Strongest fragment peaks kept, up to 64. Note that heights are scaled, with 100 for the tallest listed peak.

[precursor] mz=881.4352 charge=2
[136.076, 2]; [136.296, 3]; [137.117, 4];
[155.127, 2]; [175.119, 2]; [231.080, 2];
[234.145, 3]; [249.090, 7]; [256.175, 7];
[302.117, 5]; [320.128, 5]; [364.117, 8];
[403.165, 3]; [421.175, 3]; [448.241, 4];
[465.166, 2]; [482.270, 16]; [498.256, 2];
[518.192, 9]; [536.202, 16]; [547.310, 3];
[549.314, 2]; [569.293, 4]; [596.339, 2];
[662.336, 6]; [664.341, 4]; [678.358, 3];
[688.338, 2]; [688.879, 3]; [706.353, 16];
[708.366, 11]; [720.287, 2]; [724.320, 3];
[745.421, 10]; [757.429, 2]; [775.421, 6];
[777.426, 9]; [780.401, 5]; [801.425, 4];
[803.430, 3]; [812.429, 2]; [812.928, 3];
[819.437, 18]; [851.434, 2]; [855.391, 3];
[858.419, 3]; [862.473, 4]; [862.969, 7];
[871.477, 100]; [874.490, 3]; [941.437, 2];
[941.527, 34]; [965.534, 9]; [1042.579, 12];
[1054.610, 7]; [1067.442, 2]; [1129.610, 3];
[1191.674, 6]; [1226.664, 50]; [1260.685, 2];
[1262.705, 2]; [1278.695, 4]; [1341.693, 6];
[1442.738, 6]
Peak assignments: 234.15 is y2 | 448.24 is y4 | 547.31 is y5 | 662.34 is y6 | 775.42 is y7 | 874.49 is y8 | 1042.58 is y10 | 1129.61 is y11 | 1226.66 is y12 | 1341.69 is y13 | 1442.74 is y14 | 320.13 is b3 | 421.18 is b4 | 536.20 is b5 | 720.29 is b7 | 302.12 is b3-H2O | 403.17 is b4-H2O | 518.19 is b5-H2O | 364.12 is M[+15.9949]TD internal | 465.17 is TM[+15.9949]TD internal
Hits:
  ATM[+15.9949]TDPSPAVIDVDVSK [very strong]
Modified residues: oxidation on M3
Formula: C74H124N18O29S
Mass error: +3.2 ppm
Share of listed intensity explained: 31%
Bond coverage: 11 of 16
From protein: Lethal (1) G0289, isoform D (l(1)G0289, A0ACD4DAV1)
Taxon: Drosophila melanogaster
Peptide ends: one end was not made by the enzyme
Residues whose order the peaks leave open: A1-M3, P8-A9, D14-V15, S16-K17

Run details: The sample originates from Drosophila melanogaster. The protease here was trypsin. Fragmentation was carried out by HCD, with Q Exactive Plus as the instrument.